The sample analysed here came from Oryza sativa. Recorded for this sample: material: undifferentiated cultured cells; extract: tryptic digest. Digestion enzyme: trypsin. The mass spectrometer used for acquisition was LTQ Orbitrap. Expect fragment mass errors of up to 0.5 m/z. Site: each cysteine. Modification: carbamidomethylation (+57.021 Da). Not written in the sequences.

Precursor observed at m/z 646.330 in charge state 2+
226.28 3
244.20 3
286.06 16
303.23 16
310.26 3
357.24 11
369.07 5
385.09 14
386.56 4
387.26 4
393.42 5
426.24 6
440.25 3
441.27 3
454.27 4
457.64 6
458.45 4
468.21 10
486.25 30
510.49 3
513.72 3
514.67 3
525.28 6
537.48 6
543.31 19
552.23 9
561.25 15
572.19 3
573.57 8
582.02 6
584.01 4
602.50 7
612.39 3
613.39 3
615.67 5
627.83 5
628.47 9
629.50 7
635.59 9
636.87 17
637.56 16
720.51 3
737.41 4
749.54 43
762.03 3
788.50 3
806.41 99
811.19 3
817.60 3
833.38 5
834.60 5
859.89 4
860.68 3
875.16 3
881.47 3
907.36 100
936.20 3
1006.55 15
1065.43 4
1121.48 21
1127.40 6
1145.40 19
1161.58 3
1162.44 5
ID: AVDVTGPDGSFVK
Estimated probability: 0.99
Modifications: none; Chemical formula: C57H90N14O20; Calculated monoisotopic mass: 1290.6456 Da; Intensity explained: 70%; Bonds covered: 8 of 12; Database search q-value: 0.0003; Protein: Glycine-rich protein 2 (OJ1020_C02.12, A0A0P0VE43); Protein's organism: Oryza sativa; Order not fixed by the main ion series: A1-V2, P7-D8, G9-S10, F11-V12
Assignments: 286.06 = b3; 357.24 = a4; 385.09 = b4; 393.42 = y3; 454.27 = y9^2; 468.21 = b5-H2O; 486.25 = b5; 525.28 = b6-H2O; 537.48 = y5; 543.31 = b6; 552.23 = y11-H2O^2; 561.25 = y11^2; 637.56 = precursor-H2O^2; 737.41 = b8-H2O; 749.54 = y7; 788.50 = y8-H2O; 806.41 = y8; 881.47 = b10-H2O; 907.36 = y9; 1006.55 = y10; 1121.48 = y11; 1127.40 = b12-H2O; 1145.40 = b12